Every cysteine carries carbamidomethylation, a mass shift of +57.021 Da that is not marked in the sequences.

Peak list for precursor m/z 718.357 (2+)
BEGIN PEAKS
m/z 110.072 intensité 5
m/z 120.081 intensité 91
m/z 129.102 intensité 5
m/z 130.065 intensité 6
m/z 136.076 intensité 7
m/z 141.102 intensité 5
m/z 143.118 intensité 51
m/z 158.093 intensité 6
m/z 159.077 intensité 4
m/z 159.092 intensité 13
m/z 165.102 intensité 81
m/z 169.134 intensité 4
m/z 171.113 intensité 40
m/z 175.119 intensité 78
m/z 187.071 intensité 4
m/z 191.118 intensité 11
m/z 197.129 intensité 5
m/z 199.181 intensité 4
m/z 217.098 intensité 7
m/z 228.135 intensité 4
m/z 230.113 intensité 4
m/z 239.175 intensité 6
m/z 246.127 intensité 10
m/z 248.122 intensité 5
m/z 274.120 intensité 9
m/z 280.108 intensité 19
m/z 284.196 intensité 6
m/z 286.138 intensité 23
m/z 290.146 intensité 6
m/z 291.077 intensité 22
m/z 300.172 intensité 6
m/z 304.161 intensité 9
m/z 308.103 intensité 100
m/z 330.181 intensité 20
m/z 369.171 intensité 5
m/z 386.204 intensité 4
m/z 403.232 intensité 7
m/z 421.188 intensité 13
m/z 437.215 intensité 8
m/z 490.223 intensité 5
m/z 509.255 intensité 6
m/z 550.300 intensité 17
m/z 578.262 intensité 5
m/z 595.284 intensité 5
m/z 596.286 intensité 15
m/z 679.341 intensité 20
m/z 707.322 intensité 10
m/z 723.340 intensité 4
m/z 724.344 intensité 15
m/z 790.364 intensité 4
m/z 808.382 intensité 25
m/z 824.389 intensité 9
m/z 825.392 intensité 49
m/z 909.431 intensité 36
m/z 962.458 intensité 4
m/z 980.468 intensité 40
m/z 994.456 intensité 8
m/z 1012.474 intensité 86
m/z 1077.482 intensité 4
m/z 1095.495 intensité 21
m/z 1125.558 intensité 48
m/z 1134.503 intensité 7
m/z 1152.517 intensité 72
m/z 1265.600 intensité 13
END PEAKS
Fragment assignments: 175.119 y1; 304.161 y2; 403.232 y3; 550.300 y4; 679.341 y5; 808.382 y6; 909.431 y7; 980.468 y8; 1095.495 y9; 1152.517 y10; 1265.600 y11; 171.113 b2; 284.196 b3; 158.093 y1-17; 386.204 y3-17; 962.458 y8-18; 1077.482 y9-18; 1134.503 y10-18; 143.118 a2; 159.077 int DA-28; 187.071 int DA; 286.138 int LGD; 120.081 imm(F)
Potential peptides: {"GLLGDATEEFVER": "confident"}
PTMs: none
Formula: C62H98N16O23
Calculated monoisotopic mass: 1434.6991 Da
Backbone bonds with an ion: 11 of 12
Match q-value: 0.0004
Order not fixed by the main ion series: G1-L2

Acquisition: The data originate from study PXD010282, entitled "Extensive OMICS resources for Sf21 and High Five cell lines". Species listed for the study: Spodoptera frugiperda and Trichoplusia ni. Conditions of this sample: strain: Sf21; material: cells; extract: tryptic peptides, high pH reversed-phase prefractionated; method: MaxQuant Andromeda peak list, HCD FTMS. Peptides were produced with trypsin as the protease. Fragment m/z values are singly charged equivalents where a charge could be assigned, and as recorded otherwise.